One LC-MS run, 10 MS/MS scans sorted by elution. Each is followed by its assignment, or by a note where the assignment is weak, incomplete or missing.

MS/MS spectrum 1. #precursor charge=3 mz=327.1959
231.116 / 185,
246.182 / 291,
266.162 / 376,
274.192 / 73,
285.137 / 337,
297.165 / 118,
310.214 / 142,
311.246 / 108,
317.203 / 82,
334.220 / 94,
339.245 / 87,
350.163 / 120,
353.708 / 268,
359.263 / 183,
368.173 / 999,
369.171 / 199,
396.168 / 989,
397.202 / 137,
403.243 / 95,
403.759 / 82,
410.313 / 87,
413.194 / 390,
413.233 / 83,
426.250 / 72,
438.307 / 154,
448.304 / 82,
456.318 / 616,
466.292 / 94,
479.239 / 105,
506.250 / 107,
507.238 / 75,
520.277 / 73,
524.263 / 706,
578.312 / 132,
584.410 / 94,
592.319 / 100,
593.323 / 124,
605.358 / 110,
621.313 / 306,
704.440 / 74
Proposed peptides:
#1 (pyro)-EFHKPLVK, probability 40%
#2 none of these, probability 60%
Measured neutral mass: 978.566 Da
Matched peaks: 231.116 -> a2, 246.182 -> y2, 266.162 -> HK internal, 285.137 -> FH internal, 310.214 -> PLV internal, 359.263 -> y3, 368.173 -> a3, 396.168 -> b3, 438.307 -> y4-H2O, 456.318 -> y4, 506.250 -> b4-H2O, 507.238 -> b4-NH3, 524.263 -> b4, 584.410 -> y5, 593.323 -> a5, 621.313 -> b5, 704.440 -> y6-NH3

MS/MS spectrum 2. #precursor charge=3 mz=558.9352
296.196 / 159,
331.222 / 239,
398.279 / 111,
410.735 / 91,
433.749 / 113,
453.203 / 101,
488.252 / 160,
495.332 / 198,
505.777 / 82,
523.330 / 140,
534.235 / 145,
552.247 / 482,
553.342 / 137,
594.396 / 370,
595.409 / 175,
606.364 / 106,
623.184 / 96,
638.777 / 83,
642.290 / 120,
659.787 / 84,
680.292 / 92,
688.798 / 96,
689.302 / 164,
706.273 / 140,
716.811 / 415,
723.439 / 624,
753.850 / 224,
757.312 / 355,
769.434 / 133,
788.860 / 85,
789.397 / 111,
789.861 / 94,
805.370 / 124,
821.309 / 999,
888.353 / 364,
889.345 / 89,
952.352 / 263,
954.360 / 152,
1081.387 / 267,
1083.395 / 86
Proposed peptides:
#1 VAKPVVEMDGD(-h2o)EM(ox)TR, probability 55%
#2 VAKPVVEMDGDEM(ox)T(-h2o)R, probability 15%
#3 VAKPVVEMDGDE(-h2o)M(ox)TR, probability 10%
#4 none of these, probability 20%
The doubt is over which residue is modified.
Measured neutral mass: 1673.784 Da
Matched peaks (first sequence): 296.196 -> PVV internal, 495.332 -> b5, 534.235 -> y4-H2O, 552.247 -> y4, 594.396 -> b6, 680.292 -> y12-NH3^2, 688.798 -> y12^2, 706.273 -> y6, 723.439 -> b7, 757.312 -> y7-CH4SO, 821.309 -> y7, 888.353 -> y8-CH4SO, 952.352 -> y8, 1081.387 -> y9

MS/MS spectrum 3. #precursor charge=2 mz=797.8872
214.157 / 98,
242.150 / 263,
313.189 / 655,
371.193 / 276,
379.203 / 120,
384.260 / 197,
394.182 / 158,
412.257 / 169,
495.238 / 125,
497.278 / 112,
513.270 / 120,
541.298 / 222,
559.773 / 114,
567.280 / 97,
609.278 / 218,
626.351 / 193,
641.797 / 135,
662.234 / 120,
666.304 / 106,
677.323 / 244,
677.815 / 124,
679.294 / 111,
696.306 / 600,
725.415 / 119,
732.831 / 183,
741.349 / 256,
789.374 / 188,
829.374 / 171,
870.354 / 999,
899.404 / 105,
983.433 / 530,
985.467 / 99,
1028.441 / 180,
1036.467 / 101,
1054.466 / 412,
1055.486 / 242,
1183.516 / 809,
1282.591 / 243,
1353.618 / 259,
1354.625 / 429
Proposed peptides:
#1 LQAVEALC(pam)SSQHTH, probability 99%
Monoisotopic mass: 1593.7569 Da
Measured neutral mass: 1593.760 Da
Termini: one end was not made by the enzyme
Matched peaks: 214.157 -> a2, 242.150 -> b2, 313.189 -> b3, 371.193 -> AVEA internal, 384.260 -> a4, 394.182 -> y3, 412.257 -> b4, 541.298 -> b5, 609.278 -> y5, 641.797 -> y11^2, 677.323 -> y12^2, 696.306 -> y6, 725.415 -> b7, 732.831 -> y13-NH3^2, 741.349 -> y13^2, 789.374 -> prec-NH3^2, 870.354 -> y7, 983.433 -> y8, 1036.467 -> y9-H2O, 1054.466 -> y9, 1183.516 -> y10, 1282.591 -> y11, 1353.618 -> y12, 1354.625 -> y12 iso1

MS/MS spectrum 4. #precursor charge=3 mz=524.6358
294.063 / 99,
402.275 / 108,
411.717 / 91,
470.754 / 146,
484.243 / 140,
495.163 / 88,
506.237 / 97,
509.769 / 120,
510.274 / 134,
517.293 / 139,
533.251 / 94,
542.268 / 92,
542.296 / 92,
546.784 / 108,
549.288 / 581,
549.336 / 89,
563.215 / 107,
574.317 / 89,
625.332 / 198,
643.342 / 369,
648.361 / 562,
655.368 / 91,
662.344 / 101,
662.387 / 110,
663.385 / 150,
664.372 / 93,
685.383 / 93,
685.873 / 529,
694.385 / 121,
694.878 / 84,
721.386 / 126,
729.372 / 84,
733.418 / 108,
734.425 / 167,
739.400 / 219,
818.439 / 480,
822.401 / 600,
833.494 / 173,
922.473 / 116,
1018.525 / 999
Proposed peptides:
#1 ALQLKPVC(pam)VSDSLK, probability 90%
Monoisotopic mass: 1570.8753 Da
Measured neutral mass: 1570.886 Da
Termini: one end was not made by the enzyme
Matched peaks: 509.769 -> y9^2, 510.274 -> y9^2 iso1, 549.288 -> y5, 648.361 -> y6, 685.383 -> y12-H2O^2, 685.873 -> y12-NH3^2, 694.385 -> y12^2, 822.401 -> y7, 1018.525 -> y9

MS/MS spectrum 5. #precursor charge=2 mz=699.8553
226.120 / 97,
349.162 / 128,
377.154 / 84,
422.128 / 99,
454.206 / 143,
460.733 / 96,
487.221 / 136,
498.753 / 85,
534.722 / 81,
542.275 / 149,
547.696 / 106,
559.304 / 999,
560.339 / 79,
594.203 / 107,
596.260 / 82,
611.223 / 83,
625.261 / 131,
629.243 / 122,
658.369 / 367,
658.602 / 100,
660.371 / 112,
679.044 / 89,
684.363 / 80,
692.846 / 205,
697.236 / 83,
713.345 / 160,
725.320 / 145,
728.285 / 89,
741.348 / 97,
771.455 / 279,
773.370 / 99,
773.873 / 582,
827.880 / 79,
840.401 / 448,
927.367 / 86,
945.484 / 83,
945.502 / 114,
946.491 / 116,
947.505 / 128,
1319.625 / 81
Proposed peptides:
#1 PGGNQC(pam)IVPIC(pam)R, probability 90%
Monoisotopic mass: 1397.6908 Da
Measured neutral mass: 1397.696 Da
Termini: one end was not made by the enzyme
Matched peaks: 349.162 -> y2, 454.206 -> b5, 542.275 -> y4-NH3, 559.304 -> y4, 611.223 -> b6-NH3, 658.369 -> y5, 713.345 -> a7, 741.348 -> b7, 771.455 -> y6, 840.401 -> b8, 945.502 -> y7

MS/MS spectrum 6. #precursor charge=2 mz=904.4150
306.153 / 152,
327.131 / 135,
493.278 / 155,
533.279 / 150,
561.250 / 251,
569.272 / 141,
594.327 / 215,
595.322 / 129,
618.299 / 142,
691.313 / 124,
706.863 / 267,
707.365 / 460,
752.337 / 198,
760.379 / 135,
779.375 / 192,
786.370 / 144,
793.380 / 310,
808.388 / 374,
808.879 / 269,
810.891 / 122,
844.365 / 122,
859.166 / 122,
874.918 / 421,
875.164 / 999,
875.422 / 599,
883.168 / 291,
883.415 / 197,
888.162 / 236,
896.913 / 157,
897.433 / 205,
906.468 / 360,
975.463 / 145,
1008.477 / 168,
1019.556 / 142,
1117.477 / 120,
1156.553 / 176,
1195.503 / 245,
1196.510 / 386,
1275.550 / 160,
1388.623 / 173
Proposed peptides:
#1 GEMSRPGEVC(pam)SALNLC(pam), probability 90%
Monoisotopic mass: 1806.8063 Da
Measured neutral mass: 1806.815 Da
Termini: one end was not made by the enzyme
Matched peaks: 306.153 -> y2, 533.279 -> y4, 561.250 -> b5, 808.388 -> b15^2, 844.365 -> b8, 1117.477 -> b10, 1275.550 -> b12, 1388.623 -> b13

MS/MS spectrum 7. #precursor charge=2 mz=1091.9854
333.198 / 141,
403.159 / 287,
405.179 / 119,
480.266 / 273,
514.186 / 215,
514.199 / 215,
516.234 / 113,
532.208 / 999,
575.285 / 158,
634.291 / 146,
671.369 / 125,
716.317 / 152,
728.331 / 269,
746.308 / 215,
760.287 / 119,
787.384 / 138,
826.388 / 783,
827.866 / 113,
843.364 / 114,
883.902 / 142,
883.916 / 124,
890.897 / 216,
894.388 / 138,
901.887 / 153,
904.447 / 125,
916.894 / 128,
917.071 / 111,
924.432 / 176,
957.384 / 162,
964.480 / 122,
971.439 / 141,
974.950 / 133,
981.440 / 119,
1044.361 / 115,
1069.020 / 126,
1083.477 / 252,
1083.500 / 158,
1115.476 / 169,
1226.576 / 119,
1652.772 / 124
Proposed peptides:
#1 ESWEPVNN(deam)GSGTSEDLFWK, probability 50%
#2 ESWEPVN(deam)NGSGTSEDLFWK, probability 35%
The doubt is over which residue is modified.
Measured neutral mass: 2181.956 Da
Matched peaks (first sequence): 333.198 -> y2, 403.159 -> b3, 480.266 -> y3, 514.199 -> b4-H2O, 532.208 -> b4, 728.331 -> b6, 826.388 -> y15^2, 890.897 -> y16^2, 924.432 -> y7, 957.384 -> b8, 974.950 -> y17-H2O^2, 1083.477 -> prec-NH3^2, 1226.576 -> y11

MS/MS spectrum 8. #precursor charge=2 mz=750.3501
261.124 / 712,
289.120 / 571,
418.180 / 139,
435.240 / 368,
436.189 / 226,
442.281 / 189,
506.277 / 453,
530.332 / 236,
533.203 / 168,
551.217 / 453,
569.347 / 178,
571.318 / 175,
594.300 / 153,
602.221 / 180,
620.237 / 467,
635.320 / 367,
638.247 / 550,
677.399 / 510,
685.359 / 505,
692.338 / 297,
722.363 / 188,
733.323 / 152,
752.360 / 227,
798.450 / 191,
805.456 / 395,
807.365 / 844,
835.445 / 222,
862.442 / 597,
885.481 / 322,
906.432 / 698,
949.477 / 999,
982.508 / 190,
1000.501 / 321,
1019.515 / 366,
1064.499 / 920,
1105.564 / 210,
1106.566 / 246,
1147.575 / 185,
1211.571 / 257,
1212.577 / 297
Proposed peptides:
#1 (+26)-DFFDSLNEAIM(ox)R, probability 85%
#2 none of these, probability 15%
Monoisotopic mass: 1498.6762 Da
Measured neutral mass: 1498.686 Da
Matched peaks: 261.124 -> a2, 289.120 -> b2, 418.180 -> b3-H2O, 435.240 -> y3, 436.189 -> b3, 442.281 -> y4-CH4SO, 506.277 -> y4, 533.203 -> b4-H2O, 551.217 -> b4, 571.318 -> y5-CH4SO, 620.237 -> b5-H2O, 635.320 -> y5, 638.247 -> b5, 685.359 -> y6-CH4SO, 733.323 -> b6-H2O, 798.450 -> y7-CH4SO, 862.442 -> y7, 885.481 -> y8-CH4SO, 949.477 -> y8, 1064.499 -> y9, 1147.575 -> y10-CH4SO, 1211.571 -> y10, 1212.577 -> y10 iso1

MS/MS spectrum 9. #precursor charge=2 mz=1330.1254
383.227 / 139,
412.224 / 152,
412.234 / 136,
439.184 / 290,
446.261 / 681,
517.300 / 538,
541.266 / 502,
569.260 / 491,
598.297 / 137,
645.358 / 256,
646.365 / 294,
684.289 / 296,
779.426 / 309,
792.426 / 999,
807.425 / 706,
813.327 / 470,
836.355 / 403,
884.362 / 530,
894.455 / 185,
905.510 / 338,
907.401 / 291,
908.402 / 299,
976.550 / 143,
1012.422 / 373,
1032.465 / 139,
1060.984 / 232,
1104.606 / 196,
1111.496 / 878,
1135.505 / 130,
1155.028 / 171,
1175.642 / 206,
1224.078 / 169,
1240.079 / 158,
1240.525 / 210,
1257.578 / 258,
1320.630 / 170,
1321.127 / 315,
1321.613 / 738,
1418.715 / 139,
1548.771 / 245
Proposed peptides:
#1 DPDAGIDEAQVEQ(deam)DAQALFQAGELK, probability 60%
#2 DPDAGIDEAQVEQDAQALFQAGELK picked at isotope +1, probability 35%
Deamidation and a 13C precursor both add about 1 Da.
Measured neutral mass: 2658.236 Da
Matched peaks (first sequence): 446.261 -> y4, 517.300 -> y5, 541.266 -> a6, 569.260 -> b6, 645.358 -> y6, 684.289 -> b7, 792.426 -> y7, 813.327 -> b8, 884.362 -> b9, 905.510 -> y8, 976.550 -> y9, 1012.422 -> b10, 1104.606 -> y10, 1111.496 -> b11, 1175.642 -> y11, 1224.078 -> y23^2, 1240.525 -> b12, 1321.127 -> prec-H2O^2, 1321.613 -> prec-NH3^2, 1548.771 -> y14

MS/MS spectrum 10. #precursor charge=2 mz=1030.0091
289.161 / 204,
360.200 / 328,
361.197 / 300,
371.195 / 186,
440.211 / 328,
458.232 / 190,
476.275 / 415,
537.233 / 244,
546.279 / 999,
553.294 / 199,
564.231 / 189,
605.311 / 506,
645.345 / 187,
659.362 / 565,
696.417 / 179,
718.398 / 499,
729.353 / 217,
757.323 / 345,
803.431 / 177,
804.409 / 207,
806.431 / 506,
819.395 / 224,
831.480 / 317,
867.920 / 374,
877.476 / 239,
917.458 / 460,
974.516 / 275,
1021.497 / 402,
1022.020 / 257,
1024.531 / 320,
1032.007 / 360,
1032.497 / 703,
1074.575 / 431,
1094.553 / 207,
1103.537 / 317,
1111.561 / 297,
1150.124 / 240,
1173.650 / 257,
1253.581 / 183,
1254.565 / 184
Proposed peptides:
#1 (fo)-LSASSLTMESFAFLWAGGR, probability 70%
#2 none of these, probability 30%
Measured neutral mass: 2058.004 Da
Matched peaks: 289.161 -> y3, 360.200 -> y4, 546.279 -> y5, 659.362 -> y6, 806.431 -> y7, 819.395 -> b8, 877.476 -> y8, 1021.497 -> prec-NH3^2, 1024.531 -> y9, 1094.553 -> y10-NH3, 1111.561 -> y10, 1253.581 -> b12

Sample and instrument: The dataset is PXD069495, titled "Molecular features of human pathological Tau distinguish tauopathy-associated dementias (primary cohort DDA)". The sample was sourced from Homo sapiens. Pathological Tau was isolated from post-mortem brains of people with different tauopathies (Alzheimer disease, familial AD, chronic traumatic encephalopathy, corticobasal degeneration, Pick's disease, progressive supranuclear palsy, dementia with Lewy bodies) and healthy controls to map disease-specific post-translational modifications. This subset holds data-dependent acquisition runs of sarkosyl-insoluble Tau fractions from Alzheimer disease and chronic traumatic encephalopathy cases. Sample details: material: cerebral cortex; clinical group: chronic traumatic encephalopathy; extract: sarkosyl-insoluble fraction. The proteins had been digested by trypsin. What were the spectra measured on? timsTOF Pro.